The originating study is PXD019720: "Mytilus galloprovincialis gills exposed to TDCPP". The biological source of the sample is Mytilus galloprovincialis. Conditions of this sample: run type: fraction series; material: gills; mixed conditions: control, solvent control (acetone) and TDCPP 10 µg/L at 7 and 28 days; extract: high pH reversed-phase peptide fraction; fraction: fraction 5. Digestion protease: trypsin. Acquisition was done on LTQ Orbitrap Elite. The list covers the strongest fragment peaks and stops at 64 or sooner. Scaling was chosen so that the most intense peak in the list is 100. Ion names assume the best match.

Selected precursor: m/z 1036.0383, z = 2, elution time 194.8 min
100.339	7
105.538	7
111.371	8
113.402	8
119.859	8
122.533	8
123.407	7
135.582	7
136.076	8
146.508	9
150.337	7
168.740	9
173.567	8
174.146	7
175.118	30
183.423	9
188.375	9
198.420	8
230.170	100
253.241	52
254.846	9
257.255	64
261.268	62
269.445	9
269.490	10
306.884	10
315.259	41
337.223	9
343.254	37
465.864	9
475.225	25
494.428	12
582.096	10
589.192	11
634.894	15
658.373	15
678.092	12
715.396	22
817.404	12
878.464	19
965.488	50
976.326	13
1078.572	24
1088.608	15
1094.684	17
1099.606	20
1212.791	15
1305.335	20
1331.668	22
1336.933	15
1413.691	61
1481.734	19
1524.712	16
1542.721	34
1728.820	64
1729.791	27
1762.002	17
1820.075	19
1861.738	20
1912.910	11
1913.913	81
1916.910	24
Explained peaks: 230.170 cleaved tag | 1728.820 y14 | 1413.691 y12 | 965.488 b6 | 315.259 a1 | 343.254 b1 | 1542.721 y13 | 175.118 y1 | 475.225 y4 | 1078.572 b7 | 715.396 b4 | 878.464 b5 | 1524.712 y13-H2O | 658.373 b3 | 136.076 imm. Y
Candidates, best first: {"(+229.16)-IWEGYSLLYIEGNER": "99%"}
Formula: C93[13C]4H144N21[15N]O28; Calculated monoisotopic mass: 2070.0625 Da; Bond coverage: 9 of 14; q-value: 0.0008; From protein: Collagen, type IV, alpha (MGAL_10B042321, A0A8B6CLB1); Protein positions: 1310-1324; Measured neutral mass: 2070.062 Da; Order not shown by the fragments: L8-E11, G12-E14